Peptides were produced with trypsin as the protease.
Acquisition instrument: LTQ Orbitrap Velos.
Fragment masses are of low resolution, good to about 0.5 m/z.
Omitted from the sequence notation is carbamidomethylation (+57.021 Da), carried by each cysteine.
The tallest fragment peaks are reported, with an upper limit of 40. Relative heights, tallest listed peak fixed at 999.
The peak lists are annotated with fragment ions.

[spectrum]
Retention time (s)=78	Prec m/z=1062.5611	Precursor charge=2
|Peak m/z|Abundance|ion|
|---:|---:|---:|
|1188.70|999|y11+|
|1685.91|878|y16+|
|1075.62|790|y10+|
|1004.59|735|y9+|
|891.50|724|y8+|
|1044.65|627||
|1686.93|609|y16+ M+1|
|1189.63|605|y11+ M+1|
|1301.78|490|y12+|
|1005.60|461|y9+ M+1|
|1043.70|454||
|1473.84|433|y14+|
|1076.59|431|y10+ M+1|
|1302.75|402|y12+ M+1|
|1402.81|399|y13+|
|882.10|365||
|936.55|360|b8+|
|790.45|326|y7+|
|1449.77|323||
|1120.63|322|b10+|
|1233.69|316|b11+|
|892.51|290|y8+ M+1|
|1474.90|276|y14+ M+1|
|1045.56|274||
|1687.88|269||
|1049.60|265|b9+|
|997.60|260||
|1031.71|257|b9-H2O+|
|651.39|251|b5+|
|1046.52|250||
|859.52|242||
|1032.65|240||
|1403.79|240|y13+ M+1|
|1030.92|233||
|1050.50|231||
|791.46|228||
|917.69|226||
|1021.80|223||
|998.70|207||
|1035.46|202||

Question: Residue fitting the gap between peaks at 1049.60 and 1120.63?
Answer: For a gap of 71.03, the match is alanine (A), with residue mass 71.04.

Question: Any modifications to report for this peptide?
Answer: None to report.

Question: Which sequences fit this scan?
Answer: KYFPDATILALTTNEVTAR, probability 99%